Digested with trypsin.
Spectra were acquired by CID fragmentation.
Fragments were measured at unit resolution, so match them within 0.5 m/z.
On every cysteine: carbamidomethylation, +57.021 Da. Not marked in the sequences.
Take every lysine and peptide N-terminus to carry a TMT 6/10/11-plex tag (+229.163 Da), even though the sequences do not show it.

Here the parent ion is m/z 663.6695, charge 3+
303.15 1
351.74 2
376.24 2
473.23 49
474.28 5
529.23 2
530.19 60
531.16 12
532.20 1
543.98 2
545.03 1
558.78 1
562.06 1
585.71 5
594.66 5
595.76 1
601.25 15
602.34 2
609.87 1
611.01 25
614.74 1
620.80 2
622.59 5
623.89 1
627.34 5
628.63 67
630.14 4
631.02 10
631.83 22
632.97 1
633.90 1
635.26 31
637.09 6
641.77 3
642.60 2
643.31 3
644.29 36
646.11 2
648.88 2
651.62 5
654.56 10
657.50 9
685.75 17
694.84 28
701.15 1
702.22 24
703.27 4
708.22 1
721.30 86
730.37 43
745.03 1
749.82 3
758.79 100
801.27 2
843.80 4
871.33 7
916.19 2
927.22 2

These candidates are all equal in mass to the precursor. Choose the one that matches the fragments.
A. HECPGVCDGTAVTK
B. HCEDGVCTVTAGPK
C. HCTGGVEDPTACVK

Option: B; peptide: HCEDGVCTVTAGPK. Totals of matched b and y ions: 2 for A, 16 for B and 6 for C.

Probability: 99%
Ions assigned: b12++ 758.79 | b11-H2O++ 721.30 | y3 530.19 | y2 473.23 | b11++ 730.37 | b9++ 644.29 | b9-H2O++ 635.26 | b10++ 694.84 | y5 702.22 | b10-H2O++ 685.75 | y4 601.25 | y3 M+1 531.16 | precursor-H2O+++ 657.50 | y2 M+1 474.28 | b8-H2O++ 585.71 | b8++ 594.66 | y5 M+1 703.27 | b12-H2O++ 749.82 | y1 376.24 | y4 M+1 602.34 | b6 927.22